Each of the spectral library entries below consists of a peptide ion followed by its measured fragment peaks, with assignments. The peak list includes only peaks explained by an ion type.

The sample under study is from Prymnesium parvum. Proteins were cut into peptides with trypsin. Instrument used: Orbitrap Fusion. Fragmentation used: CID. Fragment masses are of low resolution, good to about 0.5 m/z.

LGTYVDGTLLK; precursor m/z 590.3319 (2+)
<peaks>
	272.1=5% b3
	407.2=4% a4
	417.2=4% b4-H2O
	435.2=2% b4
	474.3=2% y4
	496.3=9% y9-H2O 2+
	505.2=9% y9 2+
	516.2=3% b5-H2O
	531.3=7% y5
	534.4=5% b5
	581.4=100% prec-H2O 2+
	646.4=16% y6
	649.3=4% b6
	706.3=2% b7
	745.5=20% y7
	908.6=12% y8
	1009.4=3% y9
	1015.6=2% b10-H2O
	1033.4=4% b10
	1066.6=5% y10
</peaks>
Estimated confidence: confident, 99%

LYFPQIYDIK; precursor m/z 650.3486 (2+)
<peaks>
	249.2=35% a2
	260.2=12% y2
	277.1=53% b2
	375.3=6% y3
	424.3=41% b3
	425.2=6% b3 M+1
	512.3=49% y8 2+
	538.3=6% y4
	632.4=4% b5-NH3
	779.4=4% y6
	876.5=100% y7
	925.4=6% b7
	1023.6=73% y8
	1024.6=32% y8 M+1
	1040.4=5% b8
	1153.6=3% b9
	1186.6=3% y9
</peaks>
Estimated confidence: confident, 99%

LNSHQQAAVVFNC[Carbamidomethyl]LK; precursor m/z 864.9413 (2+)
<peaks>
	534.4=52% y4
	580.2=48% b5
	681.4=77% y5
	691.3=27% b6-NH3
	708.4=82% b6
	709.3=27% b6 M+1
	761.3=23% b7-H2O
	763.4=25% y6-NH3
	779.4=32% b7
	780.4=85% y6
	850.4=38% b8
	879.5=34% y7
	949.6=47% b9
	950.4=100% y8
	1021.5=27% y9
	1048.7=37% b10
	1149.5=20% y10
	1150.4=18% y10 M+1
	1397.7=18% y12-NH3
</peaks>
Estimated confidence: confident, 99%

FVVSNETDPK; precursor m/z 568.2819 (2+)
<peaks>
	219.2=40% a2
	226.3=4% y2-H2O
	244.2=34% y2
	247.1=44% b2
	346.2=12% b3
	359.2=7% y3
	360.2=1% y3 M+1
	433.2=5% b4
	445.3=8% y8 2+
	460.3=7% y4
	461.3=2% y4 M+1
	530.3=4% b5-NH3
	547.3=3% b5
	559.3=10% prec-H2O 2+
	589.4=3% y5
	676.3=3% b6
	703.3=9% y6
	704.3=3% y6 M+1
	760.4=2% b7-NH3
	777.4=3% b7
	778.4=2% b7 M+1
	790.4=39% y7
	791.4=14% y7 M+1
	874.4=2% b8-H2O
	875.4=2% b8-NH3
	889.5=100% y8
	890.5=44% y8 M+1
	892.5=46% b8
	893.4=16% b8 M+1
</peaks>
Estimated confidence: confident, 99%

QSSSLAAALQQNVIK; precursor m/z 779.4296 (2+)
<peaks>
	359.2=9% y3
	473.2=10% y4
	557.3=8% b6-NH3
	601.5=13% y5
	628.3=10% b7-NH3 or y12 2+
	712.4=13% y6-NH3
	729.5=30% y6
	770.5=100% prec-H2O 2+
	801.5=8% a9
	811.4=8% b9-H2O
	842.5=35% y7
	913.5=26% y8
	957.6=8% b10
	984.6=34% y9
	1055.7=21% y10
	1411.7=12% b14
</peaks>
Estimated confidence: confident, 99%